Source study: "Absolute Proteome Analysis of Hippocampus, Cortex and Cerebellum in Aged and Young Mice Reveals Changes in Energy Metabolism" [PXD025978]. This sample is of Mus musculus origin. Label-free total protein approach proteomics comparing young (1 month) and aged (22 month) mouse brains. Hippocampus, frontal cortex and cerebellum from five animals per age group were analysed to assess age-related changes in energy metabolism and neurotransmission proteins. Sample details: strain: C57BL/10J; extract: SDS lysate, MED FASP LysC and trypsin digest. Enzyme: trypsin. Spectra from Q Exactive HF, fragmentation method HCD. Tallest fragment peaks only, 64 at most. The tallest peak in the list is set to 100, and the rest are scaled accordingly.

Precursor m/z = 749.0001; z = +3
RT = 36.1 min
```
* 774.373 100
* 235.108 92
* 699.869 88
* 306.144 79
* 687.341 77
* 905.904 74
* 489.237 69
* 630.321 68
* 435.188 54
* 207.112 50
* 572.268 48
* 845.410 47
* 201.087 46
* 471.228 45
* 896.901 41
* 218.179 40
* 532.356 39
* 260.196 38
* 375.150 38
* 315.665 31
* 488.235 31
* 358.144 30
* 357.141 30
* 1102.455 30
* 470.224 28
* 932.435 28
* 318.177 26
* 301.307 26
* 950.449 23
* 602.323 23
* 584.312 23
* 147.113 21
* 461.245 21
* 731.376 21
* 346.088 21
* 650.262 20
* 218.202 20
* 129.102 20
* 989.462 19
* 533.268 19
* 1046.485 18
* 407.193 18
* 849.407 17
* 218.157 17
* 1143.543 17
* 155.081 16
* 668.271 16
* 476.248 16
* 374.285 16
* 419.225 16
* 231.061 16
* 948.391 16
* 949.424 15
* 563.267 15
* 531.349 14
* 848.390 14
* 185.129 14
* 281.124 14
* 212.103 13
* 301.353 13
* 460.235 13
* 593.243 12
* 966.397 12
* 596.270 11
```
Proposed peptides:
  SFAEPGGGGGGGGGGPGGSASGPGGTGGGK (high, 99%)
PTMs: none
Calculated monoisotopic mass: 2243.9792 Da
Precursor mass error: -0.3 ppm
Intensity explained: 55%
Protein: Glycogen synthase kinase-3 alpha (Gsk3a, Q2NL51)
Species: Mus musculus
Cleavage: one end was not made by the enzyme
Peak identities:
```
* 774.373 100 y10
* 235.108 92 b2
* 699.869 88 unknown
* 306.144 79 b3
* 687.341 77 y9
* 905.904 74 y26²⁺
* 489.237 69 unknown
* 630.321 68 y8
* 435.188 54 b4
* 207.112 50 a2
* 572.268 48 y15²⁺
* 845.410 47 y11
* 201.087 46 int(AE)
* 471.228 45 unknown
* 896.901 41 y26-H2O²⁺
* 218.179 40 unknown
* 532.356 39 unknown
* 260.196 38 unknown
* 375.150 38 unknown
* 315.665 31 y8²⁺
* 488.235 31 unknown
* 358.144 30 unknown
* 357.141 30 unknown
* 1102.455 30 b15
* 470.224 28 unknown
* 932.435 28 y12
* 318.177 26 y4
* 301.307 26 unknown
* 950.449 23 unknown
* 602.323 23 unknown
* 584.312 23 unknown
* 147.113 21 y1
* 461.245 21 unknown
* 731.376 21 unknown
* 346.088 21 unknown
* 650.262 20 unknown
* 218.202 20 unknown
* 129.102 20 y1-H2O
* 989.462 19 y13
* 533.268 19 y7
* 1046.485 18 y14
* 407.193 18 a4
* 849.407 17 unknown
* 218.157 17 unknown
* 1143.543 17 y15
* 155.081 16 int(PG)
* 668.271 16 unknown
* 476.248 16 y6
* 374.285 16 unknown
* 419.225 16 y5
* 231.061 16 unknown
* 948.391 16 unknown
* 949.424 15 unknown
* 563.267 15 y15-H2O²⁺
* 531.349 14 unknown
* 848.390 14 unknown
* 185.129 14 unknown
* 281.124 14 unknown
* 212.103 13 int(PGG)
* 301.353 13 unknown
* 460.235 13 unknown
* 593.243 12 unknown
* 966.397 12 unknown
* 596.270 11 unknown
```